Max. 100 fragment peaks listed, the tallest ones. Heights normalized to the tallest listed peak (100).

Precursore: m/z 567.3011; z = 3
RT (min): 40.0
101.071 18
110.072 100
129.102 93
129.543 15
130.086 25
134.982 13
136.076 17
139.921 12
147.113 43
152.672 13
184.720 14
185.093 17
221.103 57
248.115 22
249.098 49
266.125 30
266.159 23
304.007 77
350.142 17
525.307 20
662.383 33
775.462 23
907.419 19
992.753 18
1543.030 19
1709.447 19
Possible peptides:
- QHTSLETQIHQLHK [90%]
Modified residues: none
Elemental formula: C73H118N24O23
Calculated mass: 1698.8802 Da
Precursor mass error: +0.8 ppm
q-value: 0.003
Precursor neutral mass: 1698.881 Da
Order taken from the database: Q1-H2, T3-Q8, Q11-H13
Interpreted peaks: 110.07 imm. H, 129.10 y1-18, 249.10 b2-17, 147.11 y1, 662.38 y5, 266.13 b2, 130.09 y1-17, 775.46 y6, 248.12 b2-18, 525.31 y4, 907.42 b8-18, 101.07 a1, 350.14 b3-17

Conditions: The analysed material came from Helicobacter cinaedi CCUG 18818 = ATCC BAA-847. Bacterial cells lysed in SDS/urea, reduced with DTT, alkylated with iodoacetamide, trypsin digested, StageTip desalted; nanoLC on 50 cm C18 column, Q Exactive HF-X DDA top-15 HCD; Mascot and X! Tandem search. Experimental condition: strain: ATCC BAA-847. The digest was prepared with trypsin.